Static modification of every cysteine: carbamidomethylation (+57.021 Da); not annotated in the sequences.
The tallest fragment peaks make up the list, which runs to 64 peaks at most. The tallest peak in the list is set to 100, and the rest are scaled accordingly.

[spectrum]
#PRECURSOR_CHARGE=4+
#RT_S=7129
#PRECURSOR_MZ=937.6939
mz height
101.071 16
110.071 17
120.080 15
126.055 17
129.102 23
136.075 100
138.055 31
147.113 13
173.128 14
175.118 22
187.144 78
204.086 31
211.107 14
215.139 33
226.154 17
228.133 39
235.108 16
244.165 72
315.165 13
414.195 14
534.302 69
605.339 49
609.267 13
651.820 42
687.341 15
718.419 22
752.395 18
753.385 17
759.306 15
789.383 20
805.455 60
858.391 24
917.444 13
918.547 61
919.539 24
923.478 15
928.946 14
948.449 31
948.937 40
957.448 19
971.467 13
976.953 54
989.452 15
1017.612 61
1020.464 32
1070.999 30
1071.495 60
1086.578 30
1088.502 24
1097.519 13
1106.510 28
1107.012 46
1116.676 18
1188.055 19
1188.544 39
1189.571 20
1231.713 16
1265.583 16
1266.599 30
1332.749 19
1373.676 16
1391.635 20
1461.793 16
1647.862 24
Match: TLSMENIQSLNAAYATSGPMYLSDHEGVASTTYPK (prob. 90%)
Molecular formula: C162H251N41O57S2; Precursor error: +0.6 ppm; Intensity explained: 50%; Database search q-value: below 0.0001; Precursor neutral mass: 3746.746 Da; Order not shown by the fragments: T1-L2, S3-I7, S9-A13, P19-L22, S23-D24, H25-E26, G27-Y33
Assignments:
ion	m/z
Y immonium	136.075
a2	187.144
y2	244.165
y20++ isotope	1071.495
y18++	976.953
y21++ isotope	1107.012
y17++ isotope	948.937
internal-GVA	228.133
y22++ isotope	1188.544
b2	215.139
y19++	1020.464
y17++	948.449
y20++	1070.999
y21++	1106.510
y1-H2O	129.102
y11	1189.571
y13	1391.635
b7	789.383
y22++	1188.055
H immonium	110.071
y2-H2O	226.154
Q immonium	101.071
b13	1373.676
y9	923.478
y1	147.113
internal-SLN	315.165
y21-H2O++	1097.519
b8	917.444

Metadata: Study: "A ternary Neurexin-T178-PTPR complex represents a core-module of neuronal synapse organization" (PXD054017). The study's record names Mus musculus and Rattus norvegicus. Recorded for this sample: material: brain membrane fraction; treatment: none (input membranes); method: Q Exactive HF-X, HCD top25. Proteolysis was carried out with trypsin. MS2 fragmentation method: HCD.